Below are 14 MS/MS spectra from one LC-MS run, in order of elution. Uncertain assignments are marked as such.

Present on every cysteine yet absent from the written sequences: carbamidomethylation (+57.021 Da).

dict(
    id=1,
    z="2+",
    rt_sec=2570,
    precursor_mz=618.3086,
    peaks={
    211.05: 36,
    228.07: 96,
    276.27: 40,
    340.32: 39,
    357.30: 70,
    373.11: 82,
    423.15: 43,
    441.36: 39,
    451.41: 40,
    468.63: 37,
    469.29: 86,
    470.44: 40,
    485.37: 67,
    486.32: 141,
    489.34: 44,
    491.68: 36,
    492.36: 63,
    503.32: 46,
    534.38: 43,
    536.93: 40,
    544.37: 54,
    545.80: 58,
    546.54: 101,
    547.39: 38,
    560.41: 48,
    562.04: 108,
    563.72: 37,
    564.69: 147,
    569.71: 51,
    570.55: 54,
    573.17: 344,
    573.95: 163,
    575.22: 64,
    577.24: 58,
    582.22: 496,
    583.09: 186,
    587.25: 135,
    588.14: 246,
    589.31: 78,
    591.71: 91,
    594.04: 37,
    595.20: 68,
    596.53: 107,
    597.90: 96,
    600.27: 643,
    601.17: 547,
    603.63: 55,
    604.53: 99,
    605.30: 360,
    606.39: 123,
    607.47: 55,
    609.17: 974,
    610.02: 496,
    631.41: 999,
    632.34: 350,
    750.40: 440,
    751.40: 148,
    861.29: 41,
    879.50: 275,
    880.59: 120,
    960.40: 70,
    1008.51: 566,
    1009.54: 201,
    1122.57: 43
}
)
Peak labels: b2-NH3+ (211.05) | b2+ (228.07) | b3-NH3+ (340.32) | b3+ (357.30) | b4-NH3+ (469.29) | b4+ (486.32) | y9++ (562.04) | precursor-H2O++ (609.17) | y6+ (750.40) | y6+ 13C (751.40) | y7+ (879.50) | y7+ 13C (880.59) | y8+ (1008.51) | y8+ 13C (1009.54) | y9+ (1122.57)
Leading candidate: INEELPEEEK[Label:13C(6)] (confidence 45%)

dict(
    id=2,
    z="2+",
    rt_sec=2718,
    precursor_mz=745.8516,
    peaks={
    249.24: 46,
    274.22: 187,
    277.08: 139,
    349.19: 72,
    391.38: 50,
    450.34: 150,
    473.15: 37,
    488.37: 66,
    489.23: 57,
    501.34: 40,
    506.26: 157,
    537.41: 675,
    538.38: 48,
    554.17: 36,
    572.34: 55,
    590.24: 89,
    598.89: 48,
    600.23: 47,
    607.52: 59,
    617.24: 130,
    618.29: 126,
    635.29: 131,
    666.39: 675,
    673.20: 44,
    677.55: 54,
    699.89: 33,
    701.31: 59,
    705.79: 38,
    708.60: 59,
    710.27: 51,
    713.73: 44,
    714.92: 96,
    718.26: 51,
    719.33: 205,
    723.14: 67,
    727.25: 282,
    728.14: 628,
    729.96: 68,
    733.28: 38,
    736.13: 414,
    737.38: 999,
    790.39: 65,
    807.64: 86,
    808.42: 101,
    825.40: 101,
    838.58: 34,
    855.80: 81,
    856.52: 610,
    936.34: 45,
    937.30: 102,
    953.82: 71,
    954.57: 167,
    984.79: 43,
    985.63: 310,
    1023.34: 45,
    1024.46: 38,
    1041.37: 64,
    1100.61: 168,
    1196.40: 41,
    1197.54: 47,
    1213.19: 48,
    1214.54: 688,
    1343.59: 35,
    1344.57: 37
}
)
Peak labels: a2+ (249.24) | b2+ (277.08) | b4-H2O+ (488.37) | b4+ (506.26) | b5-H2O+ (617.24) | b5+ (635.29) | y8-H2O+ (838.58) | y8+ (856.52) | y9+ (985.63) | y10+ (1100.61) | y11-NH3+ (1197.54) | y11+ (1214.54) | y12+ (1343.59) | y12+ 13C (1344.57)
Leading candidate: FENDELAESTTTK[Label:13C(6)] (confidence 75%)

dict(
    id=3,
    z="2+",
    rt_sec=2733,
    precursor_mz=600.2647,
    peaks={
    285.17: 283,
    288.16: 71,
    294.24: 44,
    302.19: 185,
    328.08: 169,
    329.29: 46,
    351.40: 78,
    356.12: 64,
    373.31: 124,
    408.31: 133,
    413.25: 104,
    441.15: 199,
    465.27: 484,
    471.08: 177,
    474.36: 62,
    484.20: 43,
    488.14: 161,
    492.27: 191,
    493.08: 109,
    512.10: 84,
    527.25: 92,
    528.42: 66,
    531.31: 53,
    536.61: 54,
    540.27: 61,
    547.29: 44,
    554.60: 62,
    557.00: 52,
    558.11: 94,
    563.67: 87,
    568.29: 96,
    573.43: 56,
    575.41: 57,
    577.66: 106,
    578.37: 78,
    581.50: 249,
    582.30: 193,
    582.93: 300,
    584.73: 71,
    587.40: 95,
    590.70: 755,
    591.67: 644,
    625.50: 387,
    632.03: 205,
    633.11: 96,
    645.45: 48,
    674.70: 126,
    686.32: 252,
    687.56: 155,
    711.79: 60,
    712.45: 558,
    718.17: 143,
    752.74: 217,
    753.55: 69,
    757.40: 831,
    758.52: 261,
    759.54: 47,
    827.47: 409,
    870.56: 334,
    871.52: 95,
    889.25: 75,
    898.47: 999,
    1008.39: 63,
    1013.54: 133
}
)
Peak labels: y2+ (294.24) | b2+ (302.19) | y3+ (351.40) | b3+ (373.31) | y4+ (408.31) | y5+ (465.27) | b4+ (488.14) | a5+ (547.29) | b5+ (575.41) | y6+ (625.50) | y7+ (712.45) | y8+ (827.47) | y9+ (898.47) | y10+ (1013.54)
Leading candidate: WDADSCGGGLR[Label:13C(6)] (confidence 99%)

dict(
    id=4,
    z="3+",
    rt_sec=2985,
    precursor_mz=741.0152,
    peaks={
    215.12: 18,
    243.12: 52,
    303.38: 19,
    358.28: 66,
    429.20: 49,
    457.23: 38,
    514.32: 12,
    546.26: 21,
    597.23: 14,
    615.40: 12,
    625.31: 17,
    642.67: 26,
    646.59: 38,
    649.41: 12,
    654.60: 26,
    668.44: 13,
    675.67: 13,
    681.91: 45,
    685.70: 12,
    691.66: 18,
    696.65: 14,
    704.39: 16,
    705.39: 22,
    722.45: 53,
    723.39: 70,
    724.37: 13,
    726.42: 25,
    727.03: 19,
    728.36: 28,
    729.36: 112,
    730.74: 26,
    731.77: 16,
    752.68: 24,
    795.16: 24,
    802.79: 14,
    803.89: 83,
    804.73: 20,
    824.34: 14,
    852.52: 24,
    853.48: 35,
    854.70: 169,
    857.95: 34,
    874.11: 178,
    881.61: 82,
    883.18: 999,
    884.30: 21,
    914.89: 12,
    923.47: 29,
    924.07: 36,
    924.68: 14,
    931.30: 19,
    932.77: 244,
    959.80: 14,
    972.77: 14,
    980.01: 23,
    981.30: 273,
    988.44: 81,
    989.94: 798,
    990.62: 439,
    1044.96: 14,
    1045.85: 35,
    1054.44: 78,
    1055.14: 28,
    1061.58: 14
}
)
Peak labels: b2+ (243.12) | b3+ (358.28) | a4+ (429.20) | b4+ (457.23) | y11++ (646.59) | y12++ (681.91) | y14++ (803.89) | y7+ (853.48) | y15++ (854.70) | y16-H2O++ (874.11) | y16++ (883.18) | y17-H2O++ (923.47) | y17++ (932.77) | y18-H2O++ or y18-NH3++ (981.30) | y18++ (989.94) | y19++ (1054.44)
Leading candidate: IEDVGTEDATEHATSLNEQR[Label:13C(6)] (confidence 99%)

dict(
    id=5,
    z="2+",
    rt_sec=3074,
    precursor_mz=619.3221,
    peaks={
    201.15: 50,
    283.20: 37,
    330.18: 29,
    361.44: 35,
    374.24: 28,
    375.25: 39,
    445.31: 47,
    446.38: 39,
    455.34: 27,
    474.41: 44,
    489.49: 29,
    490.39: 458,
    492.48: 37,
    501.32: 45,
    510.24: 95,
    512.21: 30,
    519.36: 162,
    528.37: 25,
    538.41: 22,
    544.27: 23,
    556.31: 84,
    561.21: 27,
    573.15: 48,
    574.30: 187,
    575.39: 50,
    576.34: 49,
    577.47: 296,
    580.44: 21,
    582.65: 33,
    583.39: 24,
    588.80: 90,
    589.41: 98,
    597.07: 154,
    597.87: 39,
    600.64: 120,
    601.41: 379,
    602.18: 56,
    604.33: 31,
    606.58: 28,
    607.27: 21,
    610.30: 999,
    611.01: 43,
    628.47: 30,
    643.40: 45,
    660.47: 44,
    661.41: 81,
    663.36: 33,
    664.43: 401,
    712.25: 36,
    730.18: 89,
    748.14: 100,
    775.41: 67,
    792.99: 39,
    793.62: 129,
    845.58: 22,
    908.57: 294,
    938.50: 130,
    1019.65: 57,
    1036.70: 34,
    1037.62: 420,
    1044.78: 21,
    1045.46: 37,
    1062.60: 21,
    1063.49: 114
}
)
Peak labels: b2+ (201.15) | b3+ (330.18) | b4+ (445.31) | y4+ (490.39) | y9++ (519.36) | b5-H2O+ (556.31) | b5+ (574.30) | b5+ 13C (575.39) | y5+ (577.47) | precursor-H2O++ (610.30) | b6-H2O+ (643.40) | b6+ (661.41) | y6+ (664.43) | y7+ (793.62) | b8+ (845.58) | y8+ (908.57) | y9-H2O+ (1019.65) | y9+ (1037.62)
Leading candidate: SIEDESSPLVR[Label:13C(6)] (confidence 99%)

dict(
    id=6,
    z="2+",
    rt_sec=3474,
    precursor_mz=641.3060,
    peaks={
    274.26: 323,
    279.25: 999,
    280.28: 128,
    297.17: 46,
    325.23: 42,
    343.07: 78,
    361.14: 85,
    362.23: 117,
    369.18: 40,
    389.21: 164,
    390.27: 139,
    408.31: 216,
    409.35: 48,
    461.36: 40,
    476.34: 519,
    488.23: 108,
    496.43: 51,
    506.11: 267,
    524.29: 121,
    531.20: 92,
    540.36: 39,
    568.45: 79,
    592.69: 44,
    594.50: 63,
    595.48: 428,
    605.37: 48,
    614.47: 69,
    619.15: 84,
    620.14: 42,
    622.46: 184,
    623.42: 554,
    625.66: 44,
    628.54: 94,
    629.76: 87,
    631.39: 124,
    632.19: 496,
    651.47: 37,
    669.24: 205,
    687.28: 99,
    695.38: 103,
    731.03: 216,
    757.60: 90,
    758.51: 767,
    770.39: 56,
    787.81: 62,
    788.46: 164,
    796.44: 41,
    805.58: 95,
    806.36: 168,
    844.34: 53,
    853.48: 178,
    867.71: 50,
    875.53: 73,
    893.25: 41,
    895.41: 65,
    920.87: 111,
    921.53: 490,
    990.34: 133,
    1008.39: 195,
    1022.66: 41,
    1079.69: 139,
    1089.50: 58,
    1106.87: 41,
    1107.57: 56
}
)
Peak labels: y2+ (280.28) | b4+ (361.14) | y7++ (461.36) | b5+ (524.29) | y9++ (540.36) | y5+ (595.48) | precursor-H2O++ (632.19) | b6-H2O+ (669.24) | b6+ (687.28) | y6+ (758.51) | y7+ (921.53) | y8+ (1022.66) | y9+ (1079.69)
Leading candidate: SDGTYYLSDVR[Label:13C(6)] (confidence 99%)

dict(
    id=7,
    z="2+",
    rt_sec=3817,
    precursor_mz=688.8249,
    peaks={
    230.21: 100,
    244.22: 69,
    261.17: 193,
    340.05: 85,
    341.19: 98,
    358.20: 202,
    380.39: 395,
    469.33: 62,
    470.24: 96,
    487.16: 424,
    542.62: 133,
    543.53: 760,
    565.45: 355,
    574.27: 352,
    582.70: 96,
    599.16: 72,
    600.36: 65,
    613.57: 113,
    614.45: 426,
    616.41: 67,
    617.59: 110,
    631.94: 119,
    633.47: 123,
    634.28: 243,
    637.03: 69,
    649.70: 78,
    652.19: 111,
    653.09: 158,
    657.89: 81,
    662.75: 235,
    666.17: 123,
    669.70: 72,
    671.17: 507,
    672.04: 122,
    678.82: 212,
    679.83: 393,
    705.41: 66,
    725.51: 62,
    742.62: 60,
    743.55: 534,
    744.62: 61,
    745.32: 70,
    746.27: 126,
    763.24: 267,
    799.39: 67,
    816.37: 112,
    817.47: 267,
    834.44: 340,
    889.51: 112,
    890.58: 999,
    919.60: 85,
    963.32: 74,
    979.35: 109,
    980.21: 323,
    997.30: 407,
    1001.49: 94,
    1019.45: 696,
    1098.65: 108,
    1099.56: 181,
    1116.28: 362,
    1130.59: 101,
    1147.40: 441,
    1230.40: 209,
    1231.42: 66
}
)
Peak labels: b2+ (230.21) | b3-H2O+ (340.05) | b3-NH3+ (341.19) | b3+ (358.20) | y3+ (380.39) | b4-H2O+ (469.33) | b4-NH3+ (470.24) | b4+ (487.16) | y4+ (543.53) | y9++ (574.27) | y5+ (614.45) | b5-H2O+ (616.41) | y10++ (631.94) | b5+ (634.28) | precursor-H2O++ (679.83) | y6-H2O+ (725.51) | y6+ (743.55) | y6+ 13C (744.62) | b6-H2O+ (745.32) | b6-NH3+ (746.27) | b6+ (763.24) | b7-H2O+ (816.37) | b7-NH3+ (817.47) | b7+ (834.44) | y7+ (890.58) | b8-H2O+ (979.35) | b8+ (997.30) | y8-H2O+ (1001.49) | y8+ (1019.45) | y9-NH3+ (1130.59) | y9+ (1147.40)
Leading candidate: NDQEFEAYLNK[Label:13C(6)] (confidence 99%)

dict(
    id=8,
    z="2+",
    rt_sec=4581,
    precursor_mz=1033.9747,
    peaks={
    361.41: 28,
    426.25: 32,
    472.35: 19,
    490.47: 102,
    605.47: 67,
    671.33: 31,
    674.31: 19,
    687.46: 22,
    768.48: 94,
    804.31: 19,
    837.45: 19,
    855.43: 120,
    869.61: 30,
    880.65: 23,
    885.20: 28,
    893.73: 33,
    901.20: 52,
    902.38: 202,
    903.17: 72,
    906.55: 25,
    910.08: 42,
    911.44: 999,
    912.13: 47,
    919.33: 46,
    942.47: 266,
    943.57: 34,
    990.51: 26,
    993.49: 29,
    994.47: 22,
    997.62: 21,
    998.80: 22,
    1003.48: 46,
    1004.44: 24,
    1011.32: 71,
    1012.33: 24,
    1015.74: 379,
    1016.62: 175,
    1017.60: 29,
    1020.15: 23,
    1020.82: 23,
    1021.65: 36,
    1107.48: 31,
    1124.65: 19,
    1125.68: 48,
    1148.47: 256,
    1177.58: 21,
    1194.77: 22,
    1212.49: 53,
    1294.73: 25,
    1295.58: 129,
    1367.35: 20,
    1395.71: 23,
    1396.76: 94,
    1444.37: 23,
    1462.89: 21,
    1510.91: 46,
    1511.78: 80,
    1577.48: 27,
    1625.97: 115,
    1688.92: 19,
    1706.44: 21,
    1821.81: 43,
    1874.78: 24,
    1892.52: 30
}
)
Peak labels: b6+ (671.33) | b8-NH3+ (902.38) | y16++ (911.44) | b8+ (919.33) | y10+ (1148.47) | y11+ (1295.58) | y12+ (1396.76) | y13+ (1511.78) | y16+ (1821.81)
Leading candidate: MNPVNDTFLSSSYDESVR[Label:13C(6)] (confidence 90%)

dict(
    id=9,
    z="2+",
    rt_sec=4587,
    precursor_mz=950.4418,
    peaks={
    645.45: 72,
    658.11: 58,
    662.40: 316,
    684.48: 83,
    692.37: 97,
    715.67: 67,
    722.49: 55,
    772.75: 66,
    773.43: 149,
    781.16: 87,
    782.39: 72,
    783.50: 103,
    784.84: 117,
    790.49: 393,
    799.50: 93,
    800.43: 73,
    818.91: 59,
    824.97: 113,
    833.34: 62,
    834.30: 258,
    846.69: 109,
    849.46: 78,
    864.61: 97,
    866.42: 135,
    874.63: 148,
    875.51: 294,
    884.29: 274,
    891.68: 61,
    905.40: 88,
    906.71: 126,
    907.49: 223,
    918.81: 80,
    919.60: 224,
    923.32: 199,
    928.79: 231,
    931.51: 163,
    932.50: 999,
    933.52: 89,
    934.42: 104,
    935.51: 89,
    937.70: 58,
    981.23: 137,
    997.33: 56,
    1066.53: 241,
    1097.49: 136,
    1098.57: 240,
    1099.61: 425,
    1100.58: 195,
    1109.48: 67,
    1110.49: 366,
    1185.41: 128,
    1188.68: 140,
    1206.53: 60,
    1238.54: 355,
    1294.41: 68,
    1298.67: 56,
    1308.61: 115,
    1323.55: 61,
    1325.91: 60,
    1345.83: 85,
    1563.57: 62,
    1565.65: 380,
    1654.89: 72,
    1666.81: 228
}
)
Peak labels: nothing assigned
Leading candidate: unidentified

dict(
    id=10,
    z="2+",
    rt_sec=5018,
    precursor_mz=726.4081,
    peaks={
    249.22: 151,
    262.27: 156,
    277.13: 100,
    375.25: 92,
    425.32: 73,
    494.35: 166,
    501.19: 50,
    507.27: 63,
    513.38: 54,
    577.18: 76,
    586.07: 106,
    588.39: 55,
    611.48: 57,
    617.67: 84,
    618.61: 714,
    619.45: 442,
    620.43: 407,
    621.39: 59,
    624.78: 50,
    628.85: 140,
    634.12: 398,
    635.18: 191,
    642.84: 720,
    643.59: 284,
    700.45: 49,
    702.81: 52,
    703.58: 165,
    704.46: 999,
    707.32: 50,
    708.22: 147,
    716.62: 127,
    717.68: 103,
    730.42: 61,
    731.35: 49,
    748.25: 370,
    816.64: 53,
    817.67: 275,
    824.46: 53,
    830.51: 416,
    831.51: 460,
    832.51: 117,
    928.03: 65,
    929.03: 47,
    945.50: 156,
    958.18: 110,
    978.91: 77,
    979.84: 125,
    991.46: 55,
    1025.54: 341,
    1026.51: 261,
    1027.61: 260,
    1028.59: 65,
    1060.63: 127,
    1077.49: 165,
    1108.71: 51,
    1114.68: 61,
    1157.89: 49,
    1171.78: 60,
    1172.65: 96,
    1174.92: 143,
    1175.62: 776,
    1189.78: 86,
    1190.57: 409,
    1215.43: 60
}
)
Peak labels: a2+ (249.22) | b2+ (277.13) | y4+ (494.35) | b4+ (507.27) | y10++ (588.39) | y6+ (704.46) | b6-H2O+ (730.42) | b6+ (748.25) | y7+ (817.67) | y8+ (945.50) | y9+ (1060.63) | y10+ (1175.62)
Leading candidate: YIDDQIPILIDK[Label:13C(6)] (confidence 99%)

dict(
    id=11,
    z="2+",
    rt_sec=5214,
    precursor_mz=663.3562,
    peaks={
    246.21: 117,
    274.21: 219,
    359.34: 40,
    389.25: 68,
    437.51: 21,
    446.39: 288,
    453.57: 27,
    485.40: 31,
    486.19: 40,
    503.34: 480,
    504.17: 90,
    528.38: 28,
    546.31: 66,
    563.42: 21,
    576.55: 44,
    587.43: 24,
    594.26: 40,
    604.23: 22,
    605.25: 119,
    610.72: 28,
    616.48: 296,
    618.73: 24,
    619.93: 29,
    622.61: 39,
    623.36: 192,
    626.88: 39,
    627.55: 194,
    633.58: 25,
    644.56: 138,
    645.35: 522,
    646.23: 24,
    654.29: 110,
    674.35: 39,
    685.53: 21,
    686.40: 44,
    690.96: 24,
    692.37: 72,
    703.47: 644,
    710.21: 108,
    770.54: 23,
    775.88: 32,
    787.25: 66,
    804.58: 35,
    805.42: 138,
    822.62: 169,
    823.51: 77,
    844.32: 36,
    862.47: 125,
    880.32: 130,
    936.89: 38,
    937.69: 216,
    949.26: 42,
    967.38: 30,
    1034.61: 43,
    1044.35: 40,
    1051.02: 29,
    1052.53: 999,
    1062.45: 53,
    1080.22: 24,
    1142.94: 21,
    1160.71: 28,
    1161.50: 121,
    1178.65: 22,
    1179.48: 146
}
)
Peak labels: a2+ (246.21) | b2+ (274.21) | b3+ (389.25) | b4-H2O+ (486.19) | y11++ (619.93) | y6+ (622.61) | precursor-H2O++ (654.29) | b6-H2O+ (686.40) | y8-H2O+ (804.58) | y8+ (822.62) | y8+ 13C (823.51) | y9+ (937.69) | y10-H2O+ (1034.61) | y10+ (1052.53)
Leading candidate: SWDDLSIGSIVK[Label:13C(6)] (confidence 65%)

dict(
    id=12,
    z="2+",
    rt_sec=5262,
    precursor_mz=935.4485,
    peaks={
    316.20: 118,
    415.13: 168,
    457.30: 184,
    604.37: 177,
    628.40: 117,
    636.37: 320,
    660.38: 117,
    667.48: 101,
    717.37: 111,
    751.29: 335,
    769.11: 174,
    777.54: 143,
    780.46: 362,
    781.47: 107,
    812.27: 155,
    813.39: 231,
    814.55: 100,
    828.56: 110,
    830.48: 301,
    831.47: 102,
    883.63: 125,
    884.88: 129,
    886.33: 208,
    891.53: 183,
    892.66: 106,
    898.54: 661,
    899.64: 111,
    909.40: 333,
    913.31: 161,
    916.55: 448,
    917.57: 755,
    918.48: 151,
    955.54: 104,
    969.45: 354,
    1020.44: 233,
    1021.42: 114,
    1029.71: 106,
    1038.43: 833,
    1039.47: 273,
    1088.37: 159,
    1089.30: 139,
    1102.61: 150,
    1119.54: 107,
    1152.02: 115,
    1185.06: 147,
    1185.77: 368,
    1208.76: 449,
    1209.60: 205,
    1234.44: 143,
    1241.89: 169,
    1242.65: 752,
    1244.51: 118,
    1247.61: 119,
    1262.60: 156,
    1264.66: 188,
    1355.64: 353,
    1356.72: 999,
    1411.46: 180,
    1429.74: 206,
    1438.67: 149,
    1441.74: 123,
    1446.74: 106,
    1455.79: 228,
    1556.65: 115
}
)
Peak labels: b2+ (316.20) | b3+ (415.13) | b5+ (628.40) | b6-H2O+ (667.48) | y9+ (1088.37) | y9+ 13C (1089.30) | y10+ (1185.77) | y11+ (1242.65) | y12+ (1356.72) | b13-NH3+ (1429.74) | y13-NH3+ (1438.67) | b13+ (1446.74) | y13+ (1455.79)
Leading candidate: WEVVNGPLAFDSMENR[Label:13C(6)] (confidence 80%)

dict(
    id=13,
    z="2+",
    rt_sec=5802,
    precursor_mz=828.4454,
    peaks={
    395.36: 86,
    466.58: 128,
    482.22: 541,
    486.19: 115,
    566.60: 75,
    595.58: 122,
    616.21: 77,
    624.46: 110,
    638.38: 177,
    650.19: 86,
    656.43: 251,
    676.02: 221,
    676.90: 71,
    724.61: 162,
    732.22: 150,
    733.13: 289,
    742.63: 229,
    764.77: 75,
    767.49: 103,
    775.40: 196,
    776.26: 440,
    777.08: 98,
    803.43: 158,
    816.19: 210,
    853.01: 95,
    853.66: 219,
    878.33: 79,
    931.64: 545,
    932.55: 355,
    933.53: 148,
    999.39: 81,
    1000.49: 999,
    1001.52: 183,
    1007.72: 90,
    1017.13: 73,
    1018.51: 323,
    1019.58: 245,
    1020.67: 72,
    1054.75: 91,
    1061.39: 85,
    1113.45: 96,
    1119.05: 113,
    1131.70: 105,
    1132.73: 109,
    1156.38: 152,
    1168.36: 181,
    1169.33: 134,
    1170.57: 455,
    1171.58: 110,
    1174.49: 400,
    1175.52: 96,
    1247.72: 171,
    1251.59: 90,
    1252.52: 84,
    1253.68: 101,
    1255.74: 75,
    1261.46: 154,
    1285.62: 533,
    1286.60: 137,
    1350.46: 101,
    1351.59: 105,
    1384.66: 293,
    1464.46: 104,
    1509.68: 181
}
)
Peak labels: y3+ (395.36) | y4+ (482.22) | b5+ (486.19) | b7-H2O+ (638.38) | b7+ (656.43) | y13++ (742.63) | a8+ (775.40) | b8+ (803.43) | y8+ (1000.49) | y8+ 13C (1001.52) | b10+ (1061.39) | y9+ (1113.45) | y10+ (1170.57) | y10+ 13C (1171.58) | b11+ (1174.49) | b11+ 13C (1175.52) | b12+ (1261.46) | y11+ (1285.62) | y11+ 13C (1286.60) | y12+ (1384.66)
Leading candidate: TAVVDGIFEEISLEK[Label:13C(6)] (confidence 99%)

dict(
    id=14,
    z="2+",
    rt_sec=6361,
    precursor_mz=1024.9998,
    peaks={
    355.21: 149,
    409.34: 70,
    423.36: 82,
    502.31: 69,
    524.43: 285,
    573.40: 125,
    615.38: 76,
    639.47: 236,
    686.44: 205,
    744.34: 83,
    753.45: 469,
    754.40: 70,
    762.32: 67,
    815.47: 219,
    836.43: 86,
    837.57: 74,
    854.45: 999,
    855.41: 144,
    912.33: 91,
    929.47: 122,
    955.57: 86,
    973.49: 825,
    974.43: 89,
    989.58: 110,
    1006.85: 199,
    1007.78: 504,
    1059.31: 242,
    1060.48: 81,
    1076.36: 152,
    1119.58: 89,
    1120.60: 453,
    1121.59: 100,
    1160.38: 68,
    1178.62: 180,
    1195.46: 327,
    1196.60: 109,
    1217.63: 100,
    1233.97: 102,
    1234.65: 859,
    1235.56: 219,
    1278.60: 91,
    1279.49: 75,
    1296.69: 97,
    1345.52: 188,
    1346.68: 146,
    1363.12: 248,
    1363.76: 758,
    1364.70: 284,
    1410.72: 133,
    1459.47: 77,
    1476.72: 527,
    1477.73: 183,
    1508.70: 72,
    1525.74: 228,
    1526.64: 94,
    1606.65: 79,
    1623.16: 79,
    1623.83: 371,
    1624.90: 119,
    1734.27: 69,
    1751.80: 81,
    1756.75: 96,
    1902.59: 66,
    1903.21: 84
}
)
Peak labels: b4-NH3+ (409.34) | b5+ (573.40) | b6+ (686.44) | b7+ (815.47) | b8+ (929.47) | y8-H2O+ (955.57) | y8+ (973.49) | y8+ 13C (974.43) | y16++ (989.58) | y9+ (1120.60) | y9+ 13C (1121.59) | y10-NH3+ (1217.63) | y10+ (1234.65) | y10+ 13C (1235.56) | y11+ (1363.76) | y11+ 13C (1364.70) | y12+ (1476.72) | y12+ 13C (1477.73) | y13+ (1623.83) | y13+ 13C (1624.90) | y14+ (1751.80)
Leading candidate: APEQFIENFLTNDTFEK[Label:13C(6)] (confidence 99%)

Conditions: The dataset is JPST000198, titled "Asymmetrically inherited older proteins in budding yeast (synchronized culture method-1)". The sample was prepared from Saccharomyces cerevisiae. The digesting enzyme was trypsin. Tandem mass spectra were obtained on LTQ Orbitrap. MS2 resolution: low (0.5 m/z tolerance).